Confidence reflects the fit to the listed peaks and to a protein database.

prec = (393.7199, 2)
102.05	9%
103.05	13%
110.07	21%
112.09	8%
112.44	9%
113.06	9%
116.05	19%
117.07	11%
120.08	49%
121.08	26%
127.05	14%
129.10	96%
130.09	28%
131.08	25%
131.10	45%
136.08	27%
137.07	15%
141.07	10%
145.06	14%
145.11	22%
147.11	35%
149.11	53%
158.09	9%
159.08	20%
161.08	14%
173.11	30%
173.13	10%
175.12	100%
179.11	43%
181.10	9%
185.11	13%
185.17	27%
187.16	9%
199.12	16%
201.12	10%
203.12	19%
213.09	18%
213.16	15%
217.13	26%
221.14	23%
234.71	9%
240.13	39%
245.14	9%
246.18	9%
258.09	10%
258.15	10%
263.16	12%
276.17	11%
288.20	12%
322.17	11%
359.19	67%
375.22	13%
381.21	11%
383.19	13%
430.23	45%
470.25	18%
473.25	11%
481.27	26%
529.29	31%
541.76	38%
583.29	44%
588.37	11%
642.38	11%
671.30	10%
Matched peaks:
117.07 a2
127.05 b2-H2O
129.10 y1-H2O
130.09 y1-NH3
145.06 b2
147.11 y1
240.13 b3-H2O
258.15 b3
359.19 y3
383.19 internal-VAPD
430.23 y4
529.29 y5
642.38 y6
Suggested sequence: GSLVAPDK, confident
Modifications: none
Formula: C34H59N9O12
Monoisotopic mass: 785.4283 Da
Precursor error: -3.9 ppm
Protein match: Alanine--tRNA ligase (LOC112278428, A0A2K1IB12)
Residues: 638-645
Protein's organism: Physcomitrium patens

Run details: Material from Physcomitrium patens was analysed. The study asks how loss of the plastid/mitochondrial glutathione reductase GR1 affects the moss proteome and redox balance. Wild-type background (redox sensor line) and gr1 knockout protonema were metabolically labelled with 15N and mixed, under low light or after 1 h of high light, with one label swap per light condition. The sample: material: protonema; treatment: high light; time: 1 h; mixed genotypes: wild type background (plastid roGFP2 sensor line) and gr1 knockout. Proteolytic enzyme: trypsin. MS instrument: Q Exactive | fragmentation: HCD.